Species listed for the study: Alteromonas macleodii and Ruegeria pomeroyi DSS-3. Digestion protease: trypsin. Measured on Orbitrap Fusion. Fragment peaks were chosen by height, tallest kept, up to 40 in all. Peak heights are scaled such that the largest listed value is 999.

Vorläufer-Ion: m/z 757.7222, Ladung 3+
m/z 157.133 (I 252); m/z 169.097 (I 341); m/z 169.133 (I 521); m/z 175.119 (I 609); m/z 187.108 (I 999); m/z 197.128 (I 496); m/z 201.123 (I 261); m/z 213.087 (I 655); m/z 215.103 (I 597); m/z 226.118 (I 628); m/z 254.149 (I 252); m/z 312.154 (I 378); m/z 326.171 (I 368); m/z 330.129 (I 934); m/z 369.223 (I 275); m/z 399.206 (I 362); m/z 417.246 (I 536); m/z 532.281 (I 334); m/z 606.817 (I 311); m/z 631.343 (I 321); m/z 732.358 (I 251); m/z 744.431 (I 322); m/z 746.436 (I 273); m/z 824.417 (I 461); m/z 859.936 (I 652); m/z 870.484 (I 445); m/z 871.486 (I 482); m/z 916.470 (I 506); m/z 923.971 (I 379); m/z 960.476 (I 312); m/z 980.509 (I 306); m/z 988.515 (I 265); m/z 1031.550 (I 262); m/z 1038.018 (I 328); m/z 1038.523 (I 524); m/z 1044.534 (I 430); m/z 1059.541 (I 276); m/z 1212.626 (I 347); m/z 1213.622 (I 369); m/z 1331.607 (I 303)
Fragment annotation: no assignments
Possible identities: unassigned